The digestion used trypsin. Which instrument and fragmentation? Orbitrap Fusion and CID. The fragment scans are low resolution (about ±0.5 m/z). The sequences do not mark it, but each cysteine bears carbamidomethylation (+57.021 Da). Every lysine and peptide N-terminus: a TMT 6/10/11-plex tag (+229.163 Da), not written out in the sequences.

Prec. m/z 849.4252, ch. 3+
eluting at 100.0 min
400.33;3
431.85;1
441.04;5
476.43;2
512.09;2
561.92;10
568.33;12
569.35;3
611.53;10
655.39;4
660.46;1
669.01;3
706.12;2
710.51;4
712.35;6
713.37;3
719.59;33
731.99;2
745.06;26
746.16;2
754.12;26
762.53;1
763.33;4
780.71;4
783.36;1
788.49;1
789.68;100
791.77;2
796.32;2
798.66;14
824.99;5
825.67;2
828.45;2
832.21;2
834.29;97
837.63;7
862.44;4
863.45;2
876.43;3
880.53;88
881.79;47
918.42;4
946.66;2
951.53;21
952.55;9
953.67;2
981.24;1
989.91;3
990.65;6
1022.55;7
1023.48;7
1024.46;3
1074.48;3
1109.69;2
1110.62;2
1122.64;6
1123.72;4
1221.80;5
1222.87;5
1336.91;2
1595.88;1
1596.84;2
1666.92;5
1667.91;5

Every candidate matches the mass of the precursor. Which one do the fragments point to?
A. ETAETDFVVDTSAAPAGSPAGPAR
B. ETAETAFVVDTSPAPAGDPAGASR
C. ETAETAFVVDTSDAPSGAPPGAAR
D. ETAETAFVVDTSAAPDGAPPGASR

It is A, ETAETDFVVDTSAAPAGSPAGPAR. Series b and y, matched ions: 21 for A, 2 for B, 10 for C and 4 for D.

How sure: almost certain, 99%
Interpreted peaks: {"y4": 400.33, "y6": 568.33, "y7": 655.39, "y8": 712.35, "y10": 880.53, "y11": 951.53, "y11²⁺": 476.43, "y12": 1022.55, "y13": 1109.69, "b6": 876.43, "b7": 1023.48, "b8": 1122.64, "b8²⁺": 561.92, "b9²⁺": 611.53, "b11²⁺": 719.59, "b13": 1595.88, "b13²⁺": 798.66, "b14": 1666.92, "b14²⁺": 834.29, "b17²⁺": 946.66, "b18²⁺": 989.91, "y10-H2O": 862.44, "b13-H2O²⁺": 789.68, "b14-H2O²⁺": 824.99, "b12-H2O²⁺ or y17-NH3²⁺": 754.12, "y6 13C": 569.35, "y8 13C": 713.37, "y11 13C": 952.55, "b7 13C": 1024.46, "y13 13C": 1110.62, "b8 13C": 1123.72, "b13 13C": 1596.84, "b14 13C": 1667.91}